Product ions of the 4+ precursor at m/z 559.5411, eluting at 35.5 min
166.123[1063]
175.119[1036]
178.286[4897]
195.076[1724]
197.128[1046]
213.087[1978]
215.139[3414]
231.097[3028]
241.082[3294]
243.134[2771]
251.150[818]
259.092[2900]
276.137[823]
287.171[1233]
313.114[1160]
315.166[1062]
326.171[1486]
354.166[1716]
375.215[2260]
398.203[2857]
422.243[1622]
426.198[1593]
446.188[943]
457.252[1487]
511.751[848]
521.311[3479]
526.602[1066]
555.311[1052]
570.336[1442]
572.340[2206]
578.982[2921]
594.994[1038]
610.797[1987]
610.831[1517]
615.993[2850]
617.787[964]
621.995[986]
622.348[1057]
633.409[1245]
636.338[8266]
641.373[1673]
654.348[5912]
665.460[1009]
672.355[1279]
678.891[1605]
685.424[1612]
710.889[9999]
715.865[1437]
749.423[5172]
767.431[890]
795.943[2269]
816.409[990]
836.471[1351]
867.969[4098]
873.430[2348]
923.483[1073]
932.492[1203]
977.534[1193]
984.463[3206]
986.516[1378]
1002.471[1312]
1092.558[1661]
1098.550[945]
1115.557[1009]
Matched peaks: 215.139 = EI-CO internal | 231.097 = a2 | 241.082 = b2-H2O | 243.134 = EI internal | 259.092 = b2 | 276.137 = M[Oxidation]K internal | 315.166 = GSGI internal | 354.166 = b3-H2O | 375.215 = y6 2+ | 422.243 = y3 | 446.188 = SKDD internal | 521.311 = y4 | 572.340 = y5-CH4SO | 578.982 = y16 3+ | 610.831 = y10 2+ | 621.995 = y17 3+ | 622.348 = y11-CH4SO 2+ | 636.338 = y5 | 654.348 = y11 2+ | 678.891 = y12-CH4SO 2+ | 685.424 = y6-CH4SO | 710.889 = y12 2+ | 749.423 = y6 | 767.431 = y13 2+ | 795.943 = y14 2+ | 867.969 = y16 2+ | 923.483 = y17-H2O 2+ | 932.492 = y17 2+ | 977.534 = y8 | 1092.558 = y9
ID: EEIEGSGILSKDDIIDVM[Oxidation]KK, 0.99
Calculated monoisotopic mass: 2234.1352 Da; Matched intensity: 61%; Backbone bonds with an ion: 14 of 19; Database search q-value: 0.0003; From protein: DNA-directed RNA polymerase subunit beta (rpoB, P0A8V4); Measured neutral mass: 2234.135 Da

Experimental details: Organism of origin: Escherichia coli. enzyme=trypsin. Instrument of acquisition: Orbitrap Fusion Lumos.